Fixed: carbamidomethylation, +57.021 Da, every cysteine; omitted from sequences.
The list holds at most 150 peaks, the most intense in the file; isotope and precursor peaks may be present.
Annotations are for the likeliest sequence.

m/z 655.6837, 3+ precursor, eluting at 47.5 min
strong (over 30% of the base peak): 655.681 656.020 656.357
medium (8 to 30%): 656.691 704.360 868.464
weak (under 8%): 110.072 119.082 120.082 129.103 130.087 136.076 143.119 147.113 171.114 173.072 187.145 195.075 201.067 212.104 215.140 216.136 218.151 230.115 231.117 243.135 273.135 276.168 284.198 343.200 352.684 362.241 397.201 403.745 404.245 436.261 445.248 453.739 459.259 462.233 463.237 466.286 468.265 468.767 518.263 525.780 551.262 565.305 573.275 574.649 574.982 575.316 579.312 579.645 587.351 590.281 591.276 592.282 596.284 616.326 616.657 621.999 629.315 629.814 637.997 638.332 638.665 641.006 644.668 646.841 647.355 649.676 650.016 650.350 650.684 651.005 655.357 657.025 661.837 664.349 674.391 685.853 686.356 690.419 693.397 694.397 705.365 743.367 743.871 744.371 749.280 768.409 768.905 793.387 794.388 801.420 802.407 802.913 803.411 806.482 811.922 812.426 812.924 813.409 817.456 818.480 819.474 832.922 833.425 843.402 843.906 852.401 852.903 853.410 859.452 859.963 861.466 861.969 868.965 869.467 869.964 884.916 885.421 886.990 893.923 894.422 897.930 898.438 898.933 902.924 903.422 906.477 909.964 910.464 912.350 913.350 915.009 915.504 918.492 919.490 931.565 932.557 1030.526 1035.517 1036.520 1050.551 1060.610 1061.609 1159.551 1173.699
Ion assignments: y(1) +K = 147.113 | y(2) +A = 218.151 | y(4) +AF = 436.261 | y(5) +E = 565.305 | y(6) +K = 693.397 | y(7) +L = 806.482 | y(7)++ = 403.745 | y(8)++ +E = 468.265 | y(9) +D = 1050.551 | y(9)++ = 525.780 | y(11)++ +EL = 646.841 | y(12)++ +D = 704.360 | y(13)++ +K = 768.409 | y(14)++ +S = 811.922 | y(15)++ +I = 868.464 | y(15)+++ = 579.312 | y(16)+++ +Q = 621.999 | b(2) +TQ = 230.115 | b(3) +I = 343.200 | b(10) = 1159.551 | b(16)++ = 909.964 | y(1)-H2O = 129.103 | y(1)-NH3 = 130.087 | y(8)-NH3 = 918.492 | y(8)-H2O++ = 459.259 | y(11)-NH3++ = 638.332 | y(15)-H2O++ = 859.452 | b(2)-H2O = 212.104 | parent-H2O+++ = 649.676 | parent+++ = 655.681 | immonium F = 120.082 | b(2) iso1 = 231.117 | y(7)++ iso1 = 404.245 | y(8)++ iso1 = 468.767 | y(15)+++ iso1 = 579.645 | parent-H2O+++ iso1 = 650.016 | parent-H2O+++ iso2 = 650.350 | parent-H2O+++ iso3 = 650.684 | parent+++ iso1 = 656.020 | parent+++ iso2 = 656.357 | parent+++ iso3 = 656.691 | y(6) iso1 = 694.397 | y(13)++ iso1 = 768.905 | y(14)++ iso1 = 812.426 | y(14)++ iso2 = 812.924 | y(15)++ iso1 = 868.965 | y(15)++ iso2 = 869.467 | y(15)++ iso3 = 869.964 | b(16)++ iso1 = 910.464 | y(8)-NH3 iso1 = 919.490
Proposed sequence: TQISKDELDELKEAFAK - 0.99
Elemental formula: C86H141N21O31
Calculated monoisotopic mass: 1964.0102 Da
Protein: Plastin-3 (PLS3, P13797)
Protein positions: 7-23
Organism: Homo sapiens
Order not shown by the fragments: E7-L8, A14-F15

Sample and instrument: Taxonomy: Homo sapiens. Fragmentation mode: HCD.